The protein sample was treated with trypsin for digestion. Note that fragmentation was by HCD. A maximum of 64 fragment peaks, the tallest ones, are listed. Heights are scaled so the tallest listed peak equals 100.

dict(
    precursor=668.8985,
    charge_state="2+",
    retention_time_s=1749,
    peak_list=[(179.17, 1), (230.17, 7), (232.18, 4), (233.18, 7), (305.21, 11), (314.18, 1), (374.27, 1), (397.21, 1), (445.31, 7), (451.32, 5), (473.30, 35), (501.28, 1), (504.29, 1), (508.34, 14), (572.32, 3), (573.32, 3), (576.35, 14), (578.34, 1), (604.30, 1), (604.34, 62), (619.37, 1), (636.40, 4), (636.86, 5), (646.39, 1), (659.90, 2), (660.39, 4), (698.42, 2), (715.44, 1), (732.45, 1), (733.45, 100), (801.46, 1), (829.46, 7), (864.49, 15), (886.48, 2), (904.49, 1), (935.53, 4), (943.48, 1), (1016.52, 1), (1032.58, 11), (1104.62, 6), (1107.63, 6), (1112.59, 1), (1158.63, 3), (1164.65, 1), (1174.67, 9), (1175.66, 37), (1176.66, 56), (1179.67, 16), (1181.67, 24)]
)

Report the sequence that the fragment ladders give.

The precursor's neutral mass is 1335.782 Da, given m/z 668.8985 and charge 2+.

Beginning at water plus a proton (19.018), read the y ions from the C-terminus:
y1 451.32: +432.30 = K(+304.21)
y2 508.34: +57.02 = G
y3 636.40: +128.06 = Q
y4 733.45: +97.05 = P
y5 864.49: +131.04 = M
y6 935.53: +71.04 = A
Between the last y ion and the whole peptide (MH+): 401.26 = P with the terminal +304.21

From the N-terminus, the b series, with one proton (1.007) as its origin:
b2 473.30: +472.29 = a gap that could be A + P, after taking off the terminal +304.21
b3 604.34: +131.04 = M
b5 829.46: +225.12 = a gap that could be P + Q
b6 886.48: +57.02 = G
From the last b ion to the whole peptide (MH+, less water): 432.30 = K(+304.21)

The assignment is (tmtpro)-PAMPQGK(tmtpro), and calculation gives its mass as 1335.783 Da.

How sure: 99%
Matched peaks: 305.21 = whole tag, 374.27 = a1, 445.31 = a2, 451.32 = y1, 473.30 = b2, 508.34 = y2, 576.35 = a3, 604.34 = b3, 619.37 = y3-NH3, 636.40 = y3, 659.90 = precursor-H2O 2+, 660.39 = precursor-NH3 2+, 715.44 = y4-H2O, 733.45 = y4, 801.46 = a5, 829.46 = b5, 864.49 = y5, 886.48 = b6, 935.53 = y6